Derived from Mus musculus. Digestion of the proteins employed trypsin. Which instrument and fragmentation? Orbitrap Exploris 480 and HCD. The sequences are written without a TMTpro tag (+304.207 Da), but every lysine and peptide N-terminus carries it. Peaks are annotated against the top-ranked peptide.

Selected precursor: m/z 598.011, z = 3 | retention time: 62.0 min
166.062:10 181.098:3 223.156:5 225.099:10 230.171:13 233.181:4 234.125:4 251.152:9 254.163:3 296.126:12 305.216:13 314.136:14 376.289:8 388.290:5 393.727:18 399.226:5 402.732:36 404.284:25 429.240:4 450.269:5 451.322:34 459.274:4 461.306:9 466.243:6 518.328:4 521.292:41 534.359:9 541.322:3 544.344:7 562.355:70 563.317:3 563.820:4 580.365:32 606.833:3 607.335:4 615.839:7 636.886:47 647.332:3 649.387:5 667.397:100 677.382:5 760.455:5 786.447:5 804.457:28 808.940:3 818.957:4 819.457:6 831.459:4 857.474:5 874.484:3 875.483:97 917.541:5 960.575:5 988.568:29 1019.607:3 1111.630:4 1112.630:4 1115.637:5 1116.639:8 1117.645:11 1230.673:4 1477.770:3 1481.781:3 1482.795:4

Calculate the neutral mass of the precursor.
By the relation M = (m/z − 1.00728) × 3, M is 1791.011 Da.

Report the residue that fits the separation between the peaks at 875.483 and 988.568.
Observed 113.085, residue mass 113.084, matched to leucine or isoleucine (L/I).

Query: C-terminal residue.
Lysine (K).

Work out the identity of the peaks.
int. IH-CO 223.156
int. HS 225.099
int. IH 251.152
int. PTD-H2O 296.126
tag ion 305.216
int. PTD 314.136
a1 376.289
y4-H2O^2+ 393.727
y4^2+ 402.732
b1 404.284
y5-H2O^2+ 450.269
y1 451.322
y5^2+ 459.274
b2 461.306
a3 534.359
b3-H2O 544.344
b3 562.355
b8^2+ 563.317
b8^2+ M+1 563.820
y2 580.365
b9^2+ 606.833
b9^2+ M+1 607.335
y8^2+ 615.839
y3-H2O 649.387
y3 667.397
b5 760.455
y4-H2O 786.447
y4 804.457
b6-H2O 857.474
b6 875.483
y5 917.541
a7 960.575
b7 988.568
y8 1230.673

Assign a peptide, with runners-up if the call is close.
VGTPTDIHSEK (99%)

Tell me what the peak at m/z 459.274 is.
Ion: y5^2+. m/z: 459.274. Corresponds to the last 5 residues (IHSEK), charge 2+.

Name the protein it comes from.
Ankyrin-2 (Ank2, Q8C8R3), residues 2230 to 2240.